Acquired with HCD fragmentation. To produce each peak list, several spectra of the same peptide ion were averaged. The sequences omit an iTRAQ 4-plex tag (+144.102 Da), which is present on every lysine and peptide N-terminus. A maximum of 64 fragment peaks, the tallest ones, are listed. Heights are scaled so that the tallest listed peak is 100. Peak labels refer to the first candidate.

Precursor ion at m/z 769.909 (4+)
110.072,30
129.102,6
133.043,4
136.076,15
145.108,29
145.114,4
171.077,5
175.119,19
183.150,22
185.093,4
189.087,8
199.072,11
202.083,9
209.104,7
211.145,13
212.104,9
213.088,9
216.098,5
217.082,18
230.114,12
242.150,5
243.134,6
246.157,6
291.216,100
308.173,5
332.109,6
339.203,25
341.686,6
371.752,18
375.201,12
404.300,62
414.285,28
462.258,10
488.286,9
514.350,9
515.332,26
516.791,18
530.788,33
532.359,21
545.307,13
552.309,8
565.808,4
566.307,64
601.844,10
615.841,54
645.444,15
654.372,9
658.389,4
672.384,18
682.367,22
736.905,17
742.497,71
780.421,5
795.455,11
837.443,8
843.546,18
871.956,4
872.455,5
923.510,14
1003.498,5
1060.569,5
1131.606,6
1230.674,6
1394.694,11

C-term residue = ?
Lysine (K).

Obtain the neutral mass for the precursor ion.
Neutral mass = 4 × (m/z − 1.00728) = 3075.607 Da.

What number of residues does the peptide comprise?
25 residues in total.

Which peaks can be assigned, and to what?
y1 (291.216), y2 (404.300), y3 (532.359), y4 (645.444), y5 (742.497), y5^2 (371.752), y6 (843.546), b1 (246.157), b2 (375.201), b3 (488.286), b4 (545.307), b5 (682.367), b5^2 (341.686), b6 (795.455), b7 (923.510), b7^2 (462.258), b8 (1060.569), b8^2 (530.788), b9 (1131.606), b9^2 (566.307), b10 (1230.674), b10^2 (615.841), b11^2 (672.384), b12^2 (736.905), b13^2 (780.421), b14^2 (837.443), y3-18 (514.350), y3-17 (515.332), b15-18^2 (871.956), a5 (654.372), int PL-28 (183.150), int ES-28 (189.087), int ES-18 (199.072), int SN (202.083), int HA (209.104), int PL (211.145), int TQ-18 (212.104), int ES (217.082), int TQ (230.114), int IQ (242.150), int EI (243.134), int IGH (308.173), int SED (332.109), int PLQ (339.203), immonium H (110.072), tag ion (145.108), b15-18^2 isotope (872.455)

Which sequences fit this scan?
TEIGHIQHAVIESNSEDTQTPLQIK
Probability: 0.99

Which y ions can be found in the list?
y1, y2, y3, y4, y5 and y6.

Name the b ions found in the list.
b1, b2, b3, b4, b5, b6, b7, b8, b9, b10, b11, b12, b13 and b14.